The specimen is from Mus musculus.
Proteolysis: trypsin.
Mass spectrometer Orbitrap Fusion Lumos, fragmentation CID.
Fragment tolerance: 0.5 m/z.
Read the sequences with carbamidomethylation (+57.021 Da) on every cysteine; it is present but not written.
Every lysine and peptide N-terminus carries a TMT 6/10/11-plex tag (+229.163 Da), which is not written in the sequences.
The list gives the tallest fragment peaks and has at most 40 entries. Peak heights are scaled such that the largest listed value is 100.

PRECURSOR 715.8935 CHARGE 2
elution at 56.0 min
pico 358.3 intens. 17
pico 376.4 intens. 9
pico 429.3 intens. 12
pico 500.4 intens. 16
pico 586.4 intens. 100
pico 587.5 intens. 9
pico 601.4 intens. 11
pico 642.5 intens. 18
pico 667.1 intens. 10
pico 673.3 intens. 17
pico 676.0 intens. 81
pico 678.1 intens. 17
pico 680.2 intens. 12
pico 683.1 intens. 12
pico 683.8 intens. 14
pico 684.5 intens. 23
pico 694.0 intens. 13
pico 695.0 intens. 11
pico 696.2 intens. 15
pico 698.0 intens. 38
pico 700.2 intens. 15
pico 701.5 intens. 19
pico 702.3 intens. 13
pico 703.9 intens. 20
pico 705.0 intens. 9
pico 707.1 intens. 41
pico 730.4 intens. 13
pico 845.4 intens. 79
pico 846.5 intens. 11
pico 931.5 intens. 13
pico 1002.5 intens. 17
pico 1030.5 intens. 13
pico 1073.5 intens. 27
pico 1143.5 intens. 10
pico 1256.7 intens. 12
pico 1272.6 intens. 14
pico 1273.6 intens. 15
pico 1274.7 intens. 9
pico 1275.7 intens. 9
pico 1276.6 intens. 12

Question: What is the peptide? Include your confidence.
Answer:
1) QAATEDGQLLR | near certain, 99%

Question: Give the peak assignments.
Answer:
* 358.3 = b1
* 429.3 = b2
* 500.4 = b3
* 586.4 = y5
* 587.5 = y5 M+1
* 601.4 = b4
* 701.5 = y6
* 707.1 = parent-H2O^2
* 730.4 = b5
* 845.4 = b6
* 846.5 = b6 M+1
* 931.5 = y8
* 1002.5 = y9
* 1030.5 = b8
* 1073.5 = y10
* 1143.5 = b9
* 1256.7 = b10

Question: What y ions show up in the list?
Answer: y5, y6, y8, y9 and y10.

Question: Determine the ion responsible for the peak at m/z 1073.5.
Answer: The ion y10 accounts for m/z 1073.5: the last 10 residues (AATEDGQLLR), charge 1+.

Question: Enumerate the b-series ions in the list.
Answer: b1, b2, b3, b4, b5, b6, b8, b9 and b10.

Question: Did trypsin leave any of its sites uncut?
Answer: No missed cleavages.